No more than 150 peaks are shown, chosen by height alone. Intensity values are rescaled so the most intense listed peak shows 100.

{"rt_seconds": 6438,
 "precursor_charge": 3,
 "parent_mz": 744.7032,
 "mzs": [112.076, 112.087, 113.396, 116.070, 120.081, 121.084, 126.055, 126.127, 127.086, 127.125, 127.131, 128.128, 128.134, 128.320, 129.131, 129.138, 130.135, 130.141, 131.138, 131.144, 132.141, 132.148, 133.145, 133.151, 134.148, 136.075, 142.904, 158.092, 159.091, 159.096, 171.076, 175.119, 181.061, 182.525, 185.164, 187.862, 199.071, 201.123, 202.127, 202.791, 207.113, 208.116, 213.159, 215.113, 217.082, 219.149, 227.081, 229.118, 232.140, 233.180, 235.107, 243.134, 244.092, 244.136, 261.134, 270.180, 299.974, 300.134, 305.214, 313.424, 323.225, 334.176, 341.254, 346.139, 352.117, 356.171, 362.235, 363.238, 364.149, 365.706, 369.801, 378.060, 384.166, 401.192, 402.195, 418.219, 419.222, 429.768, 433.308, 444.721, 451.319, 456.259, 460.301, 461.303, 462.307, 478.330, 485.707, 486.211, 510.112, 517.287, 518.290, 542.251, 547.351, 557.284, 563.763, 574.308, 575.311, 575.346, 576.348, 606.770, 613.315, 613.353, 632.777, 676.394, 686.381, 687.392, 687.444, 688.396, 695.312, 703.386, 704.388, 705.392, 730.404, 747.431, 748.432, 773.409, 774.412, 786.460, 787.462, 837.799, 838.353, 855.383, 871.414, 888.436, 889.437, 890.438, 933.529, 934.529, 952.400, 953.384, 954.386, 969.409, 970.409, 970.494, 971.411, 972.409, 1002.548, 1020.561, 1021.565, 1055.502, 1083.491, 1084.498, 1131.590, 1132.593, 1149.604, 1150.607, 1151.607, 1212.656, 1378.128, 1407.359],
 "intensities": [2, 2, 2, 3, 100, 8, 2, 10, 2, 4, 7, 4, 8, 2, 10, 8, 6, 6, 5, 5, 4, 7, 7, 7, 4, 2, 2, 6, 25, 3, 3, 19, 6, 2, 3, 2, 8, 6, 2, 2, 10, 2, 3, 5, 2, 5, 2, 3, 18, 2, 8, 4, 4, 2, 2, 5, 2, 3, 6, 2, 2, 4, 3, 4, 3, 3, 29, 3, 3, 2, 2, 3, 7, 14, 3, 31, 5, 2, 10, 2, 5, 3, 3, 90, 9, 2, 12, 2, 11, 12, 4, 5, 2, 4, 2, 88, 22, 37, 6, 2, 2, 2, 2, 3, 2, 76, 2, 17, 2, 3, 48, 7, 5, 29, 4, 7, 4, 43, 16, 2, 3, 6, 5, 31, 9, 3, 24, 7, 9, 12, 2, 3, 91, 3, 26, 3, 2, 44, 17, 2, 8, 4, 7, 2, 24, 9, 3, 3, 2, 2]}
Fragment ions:
| m/z | ion |
|---|---|
| 112.087 | imm. R-NH3 |
| 120.081 | imm. F |
| 121.084 | imm. F 13C |
| 126.127 | reporter |
| 127.125 | reporter |
| 127.131 | reporter |
| 128.128 | reporter |
| 128.134 | reporter |
| 129.131 | reporter |
| 129.138 | reporter |
| 130.135 | reporter |
| 130.141 | reporter |
| 131.138 | reporter |
| 131.144 | reporter |
| 132.141 | reporter |
| 132.148 | reporter |
| 133.145 | reporter |
| 133.151 | reporter |
| 134.148 | reporter |
| 158.092 | y1-NH3+ |
| 159.091 | imm. W |
| 175.119 | y1+ |
| 185.164 | int. VL-CO |
| 199.071 | int. ES-H2O |
| 201.123 | int. DI-CO |
| 202.127 | int. DI-CO 13C |
| 207.113 | int. SF-CO |
| 208.116 | int. SF-CO 13C |
| 213.159 | int. VL |
| 215.113 | y2-NH3+ |
| 217.082 | int. ES |
| 229.118 | int. DI |
| 232.140 | y2+ |
| 235.107 | int. SF |
| 243.134 | int. IE |
| 244.092 | int. NE |
| 270.180 | int. VLG |
| 305.214 | cleaved tag |
| 334.176 | int. SFV |
| 346.139 | int. ESF-H2O |
| 362.235 | b1+ |
| 363.238 | b1+ 13C |
| 364.149 | int. ESF |
| 401.192 | y3-NH3+ |
| 402.195 | y3-NH3+ 13C |
| 418.219 | y3+ |
| 419.222 | y3+ 13C |
| 433.308 | a2+ |
| 456.259 | int. LGVW |
| 461.303 | b2+ |
| 462.307 | b2+ 13C |
| 510.112 | int. NEC[+47.9847]D |
| 517.287 | y4+ |
| 518.290 | y4+ 13C |
| 547.351 | a3+ |
| 557.284 | y5-NH3+ |
| 574.308 | y5+ |
| 575.311 | y5+ 13C |
| 575.346 | b3+ |
| 576.348 | b3+ 13C |
| 676.394 | a4+ |
| 686.381 | b4-H2O+ |
| 687.392 | y6+ |
| 688.396 | y6+ 13C |
| 704.388 | b4+ |
| 705.392 | b4+ 13C |
| 786.460 | y7+ |
| 787.462 | y7+ 13C |
| 838.353 | b5-NH3+ |
| 855.383 | b5+ |
| 933.529 | y8+ |
| 934.529 | y8+ 13C |
| 952.400 | b6-H2O+ |
| 953.384 | b6-NH3+ |
| 954.386 | b6-NH3+ 13C |
| 970.409 | b6+ |
| 971.411 | b6+ 13C |
| 972.409 | b6+ 13C2 |
| 1002.548 | y9-H2O+ |
| 1020.561 | y9+ |
| 1021.565 | y9+ 13C |
| 1055.502 | a7+ |
| 1083.491 | b7+ |
| 1084.498 | b7+ 13C |
| 1131.590 | y10-H2O+ |
| 1132.593 | y10-H2O+ 13C |
| 1149.604 | y10+ |
| 1150.607 | y10+ 13C |
| 1151.607 | y10+ 13C2 |
Likeliest peptide: [+304.2071]-GVNEC[+47.9847]DIESFVLGVWGR (0.90)
PTMs: a TMTpro tag on the N-terminus and trioxidation on C5; Explained intensity: 84%; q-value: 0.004; Source protein: Tubulointerstitial nephritis antigen-like (TINAGL1, Q9GZM7); Residues: 442-458; Precursor neutral mass: 2231.088 Da; Residues whose order the peaks leave open: none

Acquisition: This one is from Homo sapiens. Digestion enzyme: trypsin. Instrument used: Orbitrap Exploris 480. Fragmentation used: HCD.